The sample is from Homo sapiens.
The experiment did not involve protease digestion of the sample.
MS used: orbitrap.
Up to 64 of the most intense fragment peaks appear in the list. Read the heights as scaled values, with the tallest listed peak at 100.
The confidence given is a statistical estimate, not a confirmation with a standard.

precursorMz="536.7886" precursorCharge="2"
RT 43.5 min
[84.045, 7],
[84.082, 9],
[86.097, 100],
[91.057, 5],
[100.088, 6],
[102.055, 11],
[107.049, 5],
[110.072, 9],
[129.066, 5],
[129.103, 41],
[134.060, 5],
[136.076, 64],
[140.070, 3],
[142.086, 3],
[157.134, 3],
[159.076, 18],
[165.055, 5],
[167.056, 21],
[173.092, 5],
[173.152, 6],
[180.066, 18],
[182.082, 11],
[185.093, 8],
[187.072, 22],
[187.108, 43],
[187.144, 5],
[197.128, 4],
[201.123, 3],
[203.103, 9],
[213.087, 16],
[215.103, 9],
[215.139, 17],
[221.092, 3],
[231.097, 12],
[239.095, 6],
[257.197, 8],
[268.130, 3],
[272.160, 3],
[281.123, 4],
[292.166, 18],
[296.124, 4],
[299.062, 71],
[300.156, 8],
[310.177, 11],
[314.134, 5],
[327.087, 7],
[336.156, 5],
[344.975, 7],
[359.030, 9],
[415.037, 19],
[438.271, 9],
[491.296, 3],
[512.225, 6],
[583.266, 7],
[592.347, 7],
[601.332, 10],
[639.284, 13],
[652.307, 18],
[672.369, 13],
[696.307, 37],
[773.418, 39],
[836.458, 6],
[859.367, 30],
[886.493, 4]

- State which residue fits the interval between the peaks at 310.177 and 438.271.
  For a gap of 128.094, the match is lysine (K), with residue mass 128.095.

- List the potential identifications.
  DAITAYKKY - 0.99

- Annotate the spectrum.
  84.082: imm(K-17)
86.097: imm(L/I)
136.076: imm(Y)
159.076: a2
182.082: y1
187.072: b2
272.160: a3
292.166: y2-18
300.156: b3
310.177: y2
336.156: internal TAY
438.271: y3
491.296: internal AYKK
601.332: y4
672.369: y5
773.418: y6
886.493: y7

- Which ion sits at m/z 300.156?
  The ion b3 gives the peak at m/z 300.156; it corresponds to the first 3 residues (DAI), charge 1+.

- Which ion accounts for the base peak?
  The ion at m/z 86.097 is imm(L/I), corresponding to the immonium ion of leucine or isoleucine.